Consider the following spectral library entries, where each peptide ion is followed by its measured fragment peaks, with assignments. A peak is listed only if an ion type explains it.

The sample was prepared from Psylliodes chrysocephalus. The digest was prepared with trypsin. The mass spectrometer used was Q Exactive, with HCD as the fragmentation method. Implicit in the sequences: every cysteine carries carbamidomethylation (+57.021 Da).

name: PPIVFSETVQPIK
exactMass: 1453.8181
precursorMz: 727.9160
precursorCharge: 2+
m_z: [101.072,102.056,120.081,129.102,130.086,147.113,167.119,173.129,183.149,185.165,195.113,201.124,211.144,213.160,217.082,228.135,235.108,242.187,308.197,310.212,357.250,379.271,407.266,457.277,468.284,554.332,641.362,679.392,719.415,752.385,770.406,814.451,853.443,871.454,901.496,952.503,970.526,1048.571,1098.585,1147.633,1260.704,1357.766]
abundance: [11,5,37,43,25,52,5,7,67,7,6,15,46,5,6,13,4,4,40,23,100,5,47,7,15,14,5,21,24,4,14,12,14,21,21,7,23,47,41,35,12,18]
label: ["imm Q","imm E","imm F","y1-H2O","y1-NH3","y1","a2","int. TV-CO","int. PI-CO","int. IV-CO","b2","int. TV","int. PI","int. IV","int. SE","int. VQ","int. FS","y2-H2O","b3","int. PIV","y3","a4","b4","int. PIVF","y4-NH3","b5","b6","y12^2+","prec-NH3^2+","b7-H2O","b7","y7","b8-H2O","b8","y8","b9-H2O","b9","y9","b10","y10","y11","y12"]
Estimated confidence: 95%

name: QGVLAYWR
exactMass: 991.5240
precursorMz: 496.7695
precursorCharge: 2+
m_z: [72.081,84.045,86.097,101.071,136.076,157.133,158.092,159.091,168.077,169.061,175.119,185.128,185.164,186.087,213.160,267.145,268.129,285.156,344.171,354.695,361.198,381.212,487.764,524.260,595.298,708.382,807.457,864.468]
abundance: [18,12,100,11,17,4,3,4,17,4,18,4,4,11,1,9,7,11,4,1,9,9,54,24,41,25,8,4]
label: ["imm V","imm Q-NH3","imm L/I","a1","imm Y","int. LA-CO","a2","imm W","b2-H2O","b2-NH3","y1","int. LA","int. VL-CO","b2","int. VL","b3-H2O","b3-NH3","b3","y2-NH3","y5^2+","y2","b4-NH3","prec-H2O^2+","y3","y4","y5","y6","y7"]
Estimated confidence: 99%

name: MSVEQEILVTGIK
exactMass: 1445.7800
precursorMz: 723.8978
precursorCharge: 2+
m_z: [101.071,104.053,129.102,130.086,131.081,143.117,147.113,159.076,159.113,171.113,173.129,183.113,185.165,187.108,191.085,199.180,201.070,201.123,211.108,213.159,215.140,219.080,227.174,229.118,230.113,240.098,243.133,258.108,260.196,300.137,316.150,317.219,318.147,357.175,418.266,419.194,447.190,491.797,517.334,556.811,630.419,704.286,743.502,872.547,983.574,1000.605,1111.638,1112.611,1129.647,1228.726,1315.746]
abundance: [12,35,39,18,5,4,46,11,21,18,16,12,10,17,37,23,51,28,9,9,10,77,14,27,5,22,7,24,8,100,15,30,22,10,78,10,21,14,48,11,62,4,50,66,26,75,18,11,88,19,20]
label: ["imm Q","imm M","y1-H2O","y1-NH3","int. TG-CO","int. GI-CO","y1","int. TG","int. SV-CO","int. GI","int. VT-CO","int. VT-H2O","int. LV-CO","int. SV","a2","int. IL-CO","b2-H2O","int. VT","int. VE-H2O","int. LV","int. EI-CO","b2","int. IL","int. VE","int. EQ-CO","int. EQ-H2O","int. EI","int. EQ","y2","b3-H2O","int. SVE","y3","b3","int. VEQ","y4","a4","b4","y9-H2O^2+","y5","y10-NH3^2+","y6","b6","y7","y8","y9-NH3","y9","y10-H2O","y10-NH3","y10","y11","y12"]
Estimated confidence: 99%

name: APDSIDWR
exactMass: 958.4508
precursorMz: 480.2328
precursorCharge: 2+
m_z: [70.066,86.097,141.102,158.093,159.092,169.097,175.120,183.113,185.092,201.123,213.087,229.118,284.123,300.117,353.146,361.198,371.155,435.708,444.714,476.225,528.230,589.306,599.272,676.344,791.370]
abundance: [33,100,24,6,11,12,9,4,9,5,19,5,4,5,1,51,1,8,44,8,8,5,1,16,21]
label: ["imm P","imm L/I","a2","y1-NH3","imm W","b2","y1","int. SI-H2O","int. PD-CO","int. SI","int. PD","int. ID","b3","int. PDS","b4-H2O","y2","b4","y7-H2O^2+","y7^2+","y3","int. PDSID","y4","b6","y5","y6"]
Estimated confidence: 99%

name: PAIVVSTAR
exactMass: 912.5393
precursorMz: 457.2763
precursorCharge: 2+
m_z: [70.066,72.081,74.061,86.097,141.102,158.093,169.097,175.119,282.181,347.204,353.254,381.249,434.235,533.305,632.372,745.459,816.494]
abundance: [68,15,6,93,46,2,100,14,36,3,4,7,20,36,41,24,11]
label: ["imm P","imm V","imm T","imm L/I","a2","y1-NH3","b2","y1","b3","y3","a4","b4","y4","y5","y6","y7","y8"]
Estimated confidence: 99%